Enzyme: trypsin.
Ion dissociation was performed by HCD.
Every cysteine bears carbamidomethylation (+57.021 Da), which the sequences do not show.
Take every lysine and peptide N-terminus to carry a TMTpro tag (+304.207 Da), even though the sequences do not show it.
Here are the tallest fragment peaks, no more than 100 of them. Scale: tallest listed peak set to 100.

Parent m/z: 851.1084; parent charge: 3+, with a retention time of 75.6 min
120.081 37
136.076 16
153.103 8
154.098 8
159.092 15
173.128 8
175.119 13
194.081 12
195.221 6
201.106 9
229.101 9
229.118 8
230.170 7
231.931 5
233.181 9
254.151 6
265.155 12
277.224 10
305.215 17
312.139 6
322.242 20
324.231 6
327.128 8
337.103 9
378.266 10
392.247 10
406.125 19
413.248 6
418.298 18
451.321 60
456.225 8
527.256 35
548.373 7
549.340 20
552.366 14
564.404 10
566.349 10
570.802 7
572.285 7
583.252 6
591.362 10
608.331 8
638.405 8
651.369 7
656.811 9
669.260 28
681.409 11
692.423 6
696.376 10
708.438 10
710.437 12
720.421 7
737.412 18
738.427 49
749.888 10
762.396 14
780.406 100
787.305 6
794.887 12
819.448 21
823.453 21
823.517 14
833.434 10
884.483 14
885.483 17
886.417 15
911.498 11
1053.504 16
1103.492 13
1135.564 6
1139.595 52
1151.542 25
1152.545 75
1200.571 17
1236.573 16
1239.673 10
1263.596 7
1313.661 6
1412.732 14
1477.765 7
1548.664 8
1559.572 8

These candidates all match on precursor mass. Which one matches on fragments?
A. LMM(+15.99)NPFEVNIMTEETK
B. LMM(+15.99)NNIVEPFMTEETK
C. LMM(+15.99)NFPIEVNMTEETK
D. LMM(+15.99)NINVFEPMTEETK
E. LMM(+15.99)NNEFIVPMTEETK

Selected: E, LMM(+15.99)NNEFIVPMTEETK.

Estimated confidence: 0.98
Interpreted peaks:
ion	m/z
y1	451.321
y2	552.366
y3	681.409
y5	911.498
y7	1139.595
b1	418.298
b2	549.340
b3	696.376
b6	1053.504
b7	1200.571
b8	1313.661
b9	1412.732
immonium F	120.081
whole tag	305.215